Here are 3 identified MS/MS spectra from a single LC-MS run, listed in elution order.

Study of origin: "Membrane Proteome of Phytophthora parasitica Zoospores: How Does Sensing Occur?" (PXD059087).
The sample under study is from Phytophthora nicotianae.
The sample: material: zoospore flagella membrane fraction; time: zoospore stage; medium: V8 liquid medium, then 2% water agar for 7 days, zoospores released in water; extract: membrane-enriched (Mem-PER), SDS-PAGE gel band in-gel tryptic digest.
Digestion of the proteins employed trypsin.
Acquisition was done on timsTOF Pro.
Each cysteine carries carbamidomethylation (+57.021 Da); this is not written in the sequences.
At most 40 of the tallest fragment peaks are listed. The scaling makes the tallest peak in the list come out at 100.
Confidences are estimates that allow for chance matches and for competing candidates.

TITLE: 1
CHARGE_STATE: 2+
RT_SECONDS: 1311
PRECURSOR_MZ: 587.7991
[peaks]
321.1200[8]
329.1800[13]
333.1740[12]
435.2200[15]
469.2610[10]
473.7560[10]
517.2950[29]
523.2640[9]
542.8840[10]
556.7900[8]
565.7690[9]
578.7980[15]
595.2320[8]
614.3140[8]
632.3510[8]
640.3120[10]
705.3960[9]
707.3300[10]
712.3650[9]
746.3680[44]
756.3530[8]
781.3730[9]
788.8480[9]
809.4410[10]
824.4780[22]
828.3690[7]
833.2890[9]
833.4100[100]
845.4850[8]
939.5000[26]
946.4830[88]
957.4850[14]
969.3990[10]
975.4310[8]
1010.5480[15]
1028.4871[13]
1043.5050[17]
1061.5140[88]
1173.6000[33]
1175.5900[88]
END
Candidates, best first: {"IDLSDNALGEK": "99%"}
Precursor error: -3.5 ppm
Ion assignments:
y_3: 333.17
y_5: 517.30
y_7: 746.37
y_8: 833.41
y_9: 946.48
y_10: 1061.51
b_10: 1028.49
y_6-NH3: 614.31
y_10-H2O: 1043.51
parent-H2O++: 578.80

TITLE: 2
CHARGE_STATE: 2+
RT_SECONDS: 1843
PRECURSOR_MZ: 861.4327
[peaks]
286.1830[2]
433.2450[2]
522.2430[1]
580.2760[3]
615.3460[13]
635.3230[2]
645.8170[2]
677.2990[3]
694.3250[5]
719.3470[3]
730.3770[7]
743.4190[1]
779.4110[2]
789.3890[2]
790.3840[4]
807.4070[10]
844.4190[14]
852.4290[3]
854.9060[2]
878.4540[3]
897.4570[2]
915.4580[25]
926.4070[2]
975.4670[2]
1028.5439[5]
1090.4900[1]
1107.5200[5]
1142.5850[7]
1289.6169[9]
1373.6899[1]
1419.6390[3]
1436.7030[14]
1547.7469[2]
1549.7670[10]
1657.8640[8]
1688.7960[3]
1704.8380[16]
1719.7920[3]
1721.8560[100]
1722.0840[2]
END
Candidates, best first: {"TALFM(ox)NLANDPTIER": "99%"}
Precursor error: +3.1 ppm
Ion assignments:
y_5: 615.35
y_6: 730.38
y_7: 844.42
y_8: 915.46
y_9: 1028.54
y_10: 1142.59
y_11: 1289.62
y_12: 1436.70
y_13: 1549.77
b_4: 433.25
b_5: 580.28
b_6: 694.33
b_7: 807.41
b_8: 878.45
b_10: 1107.52
b_14: 1547.75
y_8-H2O: 897.46
y_12-NH3: 1419.64
b_6-NH3: 677.30
b_7-H2O: 789.39
b_7-NH3: 790.38
b_9-NH3: 975.47
b_10-NH3: 1090.49
a_7: 779.41
parent-H2O++: 852.43
parent: 1721.86
int LFM(ox)N: 522.24

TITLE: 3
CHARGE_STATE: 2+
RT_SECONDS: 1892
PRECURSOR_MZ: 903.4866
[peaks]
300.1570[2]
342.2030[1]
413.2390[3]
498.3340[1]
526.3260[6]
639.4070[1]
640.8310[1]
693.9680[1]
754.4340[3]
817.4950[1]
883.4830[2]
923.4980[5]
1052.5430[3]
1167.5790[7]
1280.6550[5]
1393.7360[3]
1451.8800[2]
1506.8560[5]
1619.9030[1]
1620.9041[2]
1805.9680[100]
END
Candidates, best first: {"ADILLLDEPTNHLDVK": "90%"}
Precursor error: +0.9 ppm
Ion assignments:
y_8: 923.50
y_9: 1052.54
y_10: 1167.58
y_11: 1280.66
y_11++: 640.83
y_12: 1393.74
y_14: 1619.90
b_3: 300.16
b_4: 413.24
b_5: 526.33
b_6: 639.41
b_7: 754.43
b_8: 883.48
a_5: 498.33
parent: 1805.97
int DIL: 342.20
y_14 isotope: 1620.90